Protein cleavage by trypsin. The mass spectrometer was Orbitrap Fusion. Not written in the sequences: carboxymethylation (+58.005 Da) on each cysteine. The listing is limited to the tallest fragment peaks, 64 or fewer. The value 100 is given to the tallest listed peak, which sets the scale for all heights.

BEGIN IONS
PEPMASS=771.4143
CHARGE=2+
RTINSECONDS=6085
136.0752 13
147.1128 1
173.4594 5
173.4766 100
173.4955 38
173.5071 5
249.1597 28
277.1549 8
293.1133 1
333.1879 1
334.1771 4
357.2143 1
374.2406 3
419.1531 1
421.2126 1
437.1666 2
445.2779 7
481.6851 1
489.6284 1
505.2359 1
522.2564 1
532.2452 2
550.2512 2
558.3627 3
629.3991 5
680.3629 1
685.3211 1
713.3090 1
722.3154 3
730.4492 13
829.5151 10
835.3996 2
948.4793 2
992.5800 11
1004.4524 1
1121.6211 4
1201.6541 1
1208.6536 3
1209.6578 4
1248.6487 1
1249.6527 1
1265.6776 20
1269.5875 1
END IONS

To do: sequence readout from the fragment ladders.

The neutral mass calculated from the precursor m/z 771.4143 and charge 2+ is 1540.814 Da.

Starting from water plus a proton (19.018), the y series reads from the C-terminus:
y1 147.1128: +128.0950 = K
y3 374.2406: +227.1278 = a gap that fits A + R, or L/I + N, or Q + V (order open)
y4 445.2779: +71.0373 = A
y5 558.3627: +113.0848 = L/I
y6 629.3991: +71.0364 = A
y7 730.4492: +101.0501 = T
y8 829.5151: +99.0659 = V
y9 992.5800: +163.0649 = Y
y10 1121.6211: +129.0411 = E
y11 1208.6536: +87.0325 = S
y12 1265.6776: +57.0240 = G
MH+ exceeds the last y ion by 276.14, corresponding to a gap that fits L/I + Y (order open)

Beginning at a proton (1.007), read the b ions from the N-terminus:
b2 277.1549: +276.1476 = a gap that fits L/I + Y (order open)
b3 334.1771: +57.0222 = G
b4 421.2126: +87.0355 = S
b5 550.2512: +129.0386 = E
b6 713.3090: +163.0578 = Y

Sequence with mass gaps: <gap 276.1476>GSEYVTALA<gap 227.1278>K. Leu and Ile weigh the same, so both are written L.

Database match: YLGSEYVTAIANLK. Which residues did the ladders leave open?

YL weighs 276.147, for the gap of 276.1476.
NL weighs 227.127, for the gap of 227.1278.
Whole peptide: calculated 1540.814 Da, measured 1540.814.

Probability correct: 99%
Assigned peaks: 147.1128 -> y(1) | 374.2406 -> y(3) | 445.2779 -> y(4) | 558.3627 -> y(5) | 629.3991 -> y(6) | 730.4492 -> y(7) | 829.5151 -> y(8) | 992.5800 -> y(9) | 1121.6211 -> y(10) | 1208.6536 -> y(11) | 1265.6776 -> y(12) | 277.1549 -> b(2) | 334.1771 -> b(3) | 421.2126 -> b(4) | 550.2512 -> b(5) | 713.3090 -> b(6) | 357.2143 -> y(3)-NH3 | 1248.6487 -> y(12)-NH3 | 532.2452 -> b(5)-H2O | 249.1597 -> a(2) | 522.2564 -> a(5) | 685.3211 -> a(6) | 293.1133 -> internal-EY | 437.1666 -> internal-GSEY | 136.0752 -> Imm-Y | 1209.6578 -> y(11) M+1 | 1249.6527 -> y(12)-NH3 M+1
Likely co-fragmented peptide: SDDFELLCLDGTR, 2+, precursor 771.34. Ions: 333.1879 -> y(3) | 722.3154 -> y(6) | 835.3996 -> y(7) | 948.4793 -> y(8)